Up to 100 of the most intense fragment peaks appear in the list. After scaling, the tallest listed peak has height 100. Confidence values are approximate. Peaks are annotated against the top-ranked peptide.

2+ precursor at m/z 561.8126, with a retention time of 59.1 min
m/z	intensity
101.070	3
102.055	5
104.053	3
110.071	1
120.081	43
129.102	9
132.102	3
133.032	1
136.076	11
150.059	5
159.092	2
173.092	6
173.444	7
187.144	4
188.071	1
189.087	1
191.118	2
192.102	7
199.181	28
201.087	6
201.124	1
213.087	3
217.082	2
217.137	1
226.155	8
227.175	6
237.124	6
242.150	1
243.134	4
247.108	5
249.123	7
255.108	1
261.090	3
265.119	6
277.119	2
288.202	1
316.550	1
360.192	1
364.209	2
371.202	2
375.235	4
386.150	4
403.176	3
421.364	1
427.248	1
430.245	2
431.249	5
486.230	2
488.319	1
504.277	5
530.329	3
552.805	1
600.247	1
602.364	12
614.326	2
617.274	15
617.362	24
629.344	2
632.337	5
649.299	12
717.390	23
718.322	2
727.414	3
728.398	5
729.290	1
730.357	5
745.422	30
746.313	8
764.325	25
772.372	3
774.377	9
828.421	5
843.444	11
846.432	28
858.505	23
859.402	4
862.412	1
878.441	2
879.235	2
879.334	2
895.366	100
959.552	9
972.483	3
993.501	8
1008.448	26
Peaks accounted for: 132.102 = y1, 288.202 = y2, 530.329 = y4, 617.362 = y5, 745.422 = y6, 858.505 = y7, 959.552 = y8, 265.119 = b2, 727.414 = y6-H2O, 728.398 = y6-NH3, 364.209 = y6-H2O++, 247.108 = b2-H2O, 360.192 = b3-H2O, 237.124 = a2, 552.805 = parent-H2O++, 101.070 = Q immonium, 102.055 = E immonium, 136.076 = Y immonium
Likeliest peptide: YTIQSIERI (very high, 99%)
Modifications: none; Formula: C50H83N13O16; Calculated monoisotopic mass: 1121.6081 Da; Precursor mass error: +2.3 ppm; Explained intensity: 21%; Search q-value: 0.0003; Organism: Homo sapiens; Measured neutral mass: 1121.611 Da; Stretches of unproven order: I6-E7

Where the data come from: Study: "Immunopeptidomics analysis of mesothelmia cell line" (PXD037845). This sample is of Homo sapiens origin. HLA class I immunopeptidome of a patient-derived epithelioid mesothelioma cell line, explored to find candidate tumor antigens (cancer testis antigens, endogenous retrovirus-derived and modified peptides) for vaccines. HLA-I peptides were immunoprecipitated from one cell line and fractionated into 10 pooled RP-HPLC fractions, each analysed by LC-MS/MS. These are peptides measured without any protease digest. Instrument: Orbitrap Fusion.